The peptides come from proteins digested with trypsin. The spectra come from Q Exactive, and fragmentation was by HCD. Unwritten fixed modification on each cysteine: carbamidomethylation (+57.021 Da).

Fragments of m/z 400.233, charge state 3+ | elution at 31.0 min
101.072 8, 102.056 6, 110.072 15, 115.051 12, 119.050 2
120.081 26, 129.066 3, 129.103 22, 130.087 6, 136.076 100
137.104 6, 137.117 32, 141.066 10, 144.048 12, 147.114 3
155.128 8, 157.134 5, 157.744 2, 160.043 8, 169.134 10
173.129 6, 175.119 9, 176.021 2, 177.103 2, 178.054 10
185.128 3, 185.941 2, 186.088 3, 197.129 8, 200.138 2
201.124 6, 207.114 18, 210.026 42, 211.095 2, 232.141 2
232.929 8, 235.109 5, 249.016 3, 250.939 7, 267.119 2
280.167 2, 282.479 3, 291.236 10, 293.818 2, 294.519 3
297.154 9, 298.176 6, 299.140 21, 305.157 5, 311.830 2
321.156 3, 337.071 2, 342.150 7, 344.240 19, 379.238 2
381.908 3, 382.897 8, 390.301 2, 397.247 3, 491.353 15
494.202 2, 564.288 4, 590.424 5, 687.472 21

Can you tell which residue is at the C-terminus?
Lysine (K)

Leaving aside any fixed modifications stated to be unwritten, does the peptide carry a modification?
Yes. Modification entry: a heavy SILAC label on K10 and a heavy SILAC label on K11.

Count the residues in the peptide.
Length: 11 residues.

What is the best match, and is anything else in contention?
GGAYYPVTVK(+8)K(+8) - very strong, 99%

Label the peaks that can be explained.
136.076,Y immonium
137.117,y1-H2O
687.472,y6
344.240,y6²⁺
491.353,y4
115.051,b2
291.236,y2
155.128,y1
298.176,int. PVT
590.424,y5
397.247,int. PVTV
186.088,b3
280.167,int. PVT-H2O
390.301,y3
494.202,b5-H2O

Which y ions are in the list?
y1, y2, y3, y4, y5 and y6.